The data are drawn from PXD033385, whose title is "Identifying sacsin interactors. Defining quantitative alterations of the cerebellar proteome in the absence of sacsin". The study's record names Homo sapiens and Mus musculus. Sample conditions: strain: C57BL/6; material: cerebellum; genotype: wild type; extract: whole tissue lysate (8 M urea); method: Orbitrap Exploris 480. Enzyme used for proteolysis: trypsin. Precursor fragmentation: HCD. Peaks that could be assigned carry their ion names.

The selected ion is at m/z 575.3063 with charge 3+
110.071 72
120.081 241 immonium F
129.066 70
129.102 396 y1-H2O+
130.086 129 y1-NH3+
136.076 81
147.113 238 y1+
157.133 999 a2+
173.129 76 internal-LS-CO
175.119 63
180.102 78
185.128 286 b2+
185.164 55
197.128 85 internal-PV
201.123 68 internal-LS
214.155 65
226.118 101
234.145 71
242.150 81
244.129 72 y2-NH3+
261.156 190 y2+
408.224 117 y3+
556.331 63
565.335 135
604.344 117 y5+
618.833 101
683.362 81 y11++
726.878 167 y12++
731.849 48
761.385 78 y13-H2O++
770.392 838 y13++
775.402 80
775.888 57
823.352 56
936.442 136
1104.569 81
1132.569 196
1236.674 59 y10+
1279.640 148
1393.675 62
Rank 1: ALSSESFERLPVFNK
Certainty: 99%
Other contenders: none close
PTMs: none
Intensity explained: 69%
Bond coverage: 8 of 14
Neutral mass: 1722.897 Da
Stretches of unproven order: A1-L2, S6-L10, P11-V12